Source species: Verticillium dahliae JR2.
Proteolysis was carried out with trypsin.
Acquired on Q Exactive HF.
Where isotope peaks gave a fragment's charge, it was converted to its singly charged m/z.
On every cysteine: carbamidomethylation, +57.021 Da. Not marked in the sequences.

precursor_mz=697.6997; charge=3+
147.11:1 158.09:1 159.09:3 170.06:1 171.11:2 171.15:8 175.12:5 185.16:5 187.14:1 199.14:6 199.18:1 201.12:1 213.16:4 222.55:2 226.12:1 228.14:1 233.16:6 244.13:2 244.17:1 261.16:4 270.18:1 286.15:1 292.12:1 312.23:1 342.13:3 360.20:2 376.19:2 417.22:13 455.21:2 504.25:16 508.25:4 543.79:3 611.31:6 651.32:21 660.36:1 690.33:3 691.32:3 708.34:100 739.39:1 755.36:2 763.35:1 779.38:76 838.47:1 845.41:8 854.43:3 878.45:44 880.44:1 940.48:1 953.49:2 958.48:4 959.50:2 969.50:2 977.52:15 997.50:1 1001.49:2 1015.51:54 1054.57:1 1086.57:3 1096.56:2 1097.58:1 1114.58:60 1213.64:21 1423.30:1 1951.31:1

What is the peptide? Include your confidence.
1) FLDKPEDIGVVVAGFSGGQR: almost certain

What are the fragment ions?
y1 +R 175.12
y3 +GQ 360.20
y4 +G 417.22
y5 +S 504.25
y6 +F 651.32
y7 +G 708.34
y8 +A 779.38
y9 +V 878.45
y10 +V 977.52
b2 +FL 261.16
b3 +D 376.19
b7 845.41
b8 +I 958.48
b9 +G 1015.51
b9++ 508.25
b10 +V 1114.58
b11 +V 1213.64
y1-NH3 158.09
y2-NH3 286.15
y7-H2O 690.33
y7-NH3 691.32
y10-H2O 959.50
b4-NH3++ 244.13
b8-H2O 940.48
b9-H2O 997.50
b10-H2O 1096.56
a2 233.16
int IG 171.11
int VV-CO 171.15
int VV 199.14
int VAG 228.14
int IGV 270.18
int PED 342.13
int PEDI 455.21
int PEDIGV 611.31

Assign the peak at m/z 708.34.
m/z 708.34 is identified as y7, representing the last 7 residues (GFSGGQR), charge 1+.

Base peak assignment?
m/z 708.34, ion y7, the last 7 residues (GFSGGQR), charge 1+.

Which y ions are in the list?
y1, y3, y4, y5, y6, y7, y8, y9 and y10.

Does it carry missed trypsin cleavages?
The peptide contains none.